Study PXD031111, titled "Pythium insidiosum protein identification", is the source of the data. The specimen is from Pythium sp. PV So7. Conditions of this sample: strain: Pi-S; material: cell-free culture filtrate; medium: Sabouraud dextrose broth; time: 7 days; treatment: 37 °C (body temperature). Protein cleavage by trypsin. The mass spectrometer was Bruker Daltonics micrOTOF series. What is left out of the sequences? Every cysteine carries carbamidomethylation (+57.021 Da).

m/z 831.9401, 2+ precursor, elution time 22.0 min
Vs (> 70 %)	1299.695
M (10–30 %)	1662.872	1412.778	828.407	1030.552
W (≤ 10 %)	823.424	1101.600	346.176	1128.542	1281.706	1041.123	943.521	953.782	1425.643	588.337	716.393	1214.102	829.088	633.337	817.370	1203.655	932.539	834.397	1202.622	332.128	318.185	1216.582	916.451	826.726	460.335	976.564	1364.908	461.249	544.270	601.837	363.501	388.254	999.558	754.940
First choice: YSLPTASNLQAELQK
Probability correct: 99%
PTMs: none
Formula: C73H119N19O25
Theoretical neutral mass: 1661.8625 Da
Precursor mass error: +1.9 ppm
Protein: TRP C-terminal domain-containing protein (P43SY_000116, A0AAD5M1D9)
Location: 83-97
Order not fixed by the main ion series: Y1-S2, A11-E12, L13-K15
What each peak is: {"346.176": "b3-H2O", "388.254": "y3", "544.270": "b5-H2O", "588.337": "y5", "716.393": "y6", "817.370": "b8-NH3", "823.424": "precursor-NH3++", "834.397": "b8", "943.521": "y8", "1030.552": "y9", "1101.600": "y10", "1202.622": "y11", "1299.695": "y12", "1412.778": "y13", "1662.872": "precursor"}